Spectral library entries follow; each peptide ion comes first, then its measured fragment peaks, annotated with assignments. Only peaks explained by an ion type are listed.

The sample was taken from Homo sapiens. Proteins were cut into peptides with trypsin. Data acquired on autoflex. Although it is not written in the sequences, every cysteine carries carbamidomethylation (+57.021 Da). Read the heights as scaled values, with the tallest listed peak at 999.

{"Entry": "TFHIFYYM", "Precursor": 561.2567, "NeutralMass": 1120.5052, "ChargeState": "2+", "mass": [313.126, 368.172, 386.177, 398.214, 499.263, 628.330, 646.327, 736.340, 781.402, 809.388], "ab": [128, 133, 999, 239, 847, 96, 872, 147, 400, 382], "ann": ["y2", "b3-18", "b3", "int FHI", "b4", "b5-18", "b5", "y5", "a6", "b6"]}
Match confidence: 0.85

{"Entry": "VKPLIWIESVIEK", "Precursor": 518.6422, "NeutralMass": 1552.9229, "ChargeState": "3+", "mass": [276.150, 298.137, 316.145, 324.227, 389.236, 429.231, 523.392, 551.390, 575.338, 686.372, 704.377, 704.402, 737.466, 817.457, 1003.540], "ab": [240, 212, 130, 347, 418, 254, 133, 117, 453, 136, 938, 124, 196, 999, 301], "ann": ["y2", "int ESV-18", "int ESV", "int PLI", "y3", "int IESV", "a5", "b5", "y5", "y6-18", "y6", "b12^2", "b6", "y7", "y8"]}
Match confidence: 0.99